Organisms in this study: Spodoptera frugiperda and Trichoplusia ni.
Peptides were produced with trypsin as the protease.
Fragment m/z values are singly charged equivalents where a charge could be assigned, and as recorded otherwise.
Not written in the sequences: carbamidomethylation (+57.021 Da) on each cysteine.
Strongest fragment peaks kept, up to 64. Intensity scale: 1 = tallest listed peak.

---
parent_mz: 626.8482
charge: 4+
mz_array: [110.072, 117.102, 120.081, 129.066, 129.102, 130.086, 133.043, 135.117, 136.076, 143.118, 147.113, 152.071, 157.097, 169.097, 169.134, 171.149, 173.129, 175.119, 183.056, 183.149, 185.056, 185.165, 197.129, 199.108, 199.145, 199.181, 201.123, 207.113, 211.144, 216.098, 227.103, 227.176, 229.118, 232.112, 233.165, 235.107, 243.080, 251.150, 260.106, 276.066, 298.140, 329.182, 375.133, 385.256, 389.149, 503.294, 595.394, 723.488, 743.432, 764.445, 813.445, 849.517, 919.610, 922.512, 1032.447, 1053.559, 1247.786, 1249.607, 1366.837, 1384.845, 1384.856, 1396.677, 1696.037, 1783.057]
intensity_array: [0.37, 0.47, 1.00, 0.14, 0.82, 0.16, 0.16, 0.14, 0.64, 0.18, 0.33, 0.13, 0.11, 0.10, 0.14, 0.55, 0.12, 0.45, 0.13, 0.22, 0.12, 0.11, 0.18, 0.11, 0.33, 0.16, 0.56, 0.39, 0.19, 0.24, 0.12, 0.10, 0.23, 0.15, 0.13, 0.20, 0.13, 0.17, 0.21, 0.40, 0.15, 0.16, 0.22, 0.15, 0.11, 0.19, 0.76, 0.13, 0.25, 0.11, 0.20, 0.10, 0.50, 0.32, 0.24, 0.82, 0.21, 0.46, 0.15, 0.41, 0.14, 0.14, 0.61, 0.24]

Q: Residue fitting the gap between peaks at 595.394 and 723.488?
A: They sit 128.094 apart, and that matches lysine (K) (residue mass 128.095).

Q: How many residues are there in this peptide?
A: 22 residues in total.

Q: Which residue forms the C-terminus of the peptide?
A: The residue is arginine (R).

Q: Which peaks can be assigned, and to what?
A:
175.119: y1 +R
385.256: y3 +PL
595.394: y5 +PL
723.488: y6 +K
919.610: y8 +PV
1247.786: y11 +TNL
1384.845: y12 +H
1696.037: y15 +PTI
1783.057: y16 +S
260.106: b2 +VC
375.133: b3 +D
1366.837: y12-H2O
232.112: a2
329.182: int(TNL)
389.149: int(CDL)
110.072: immonium H
120.081: immonium F
133.043: immonium C(cam)

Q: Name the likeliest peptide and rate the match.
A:
- VCDLSFSPTIHTNLPVKPLPLR [very strong, 99%]

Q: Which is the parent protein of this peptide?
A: CCR4-NOT transcription complex subunit 3 (LOC118268850, A0A9R0F0C1, Spodoptera frugiperda), residues 304 to 325.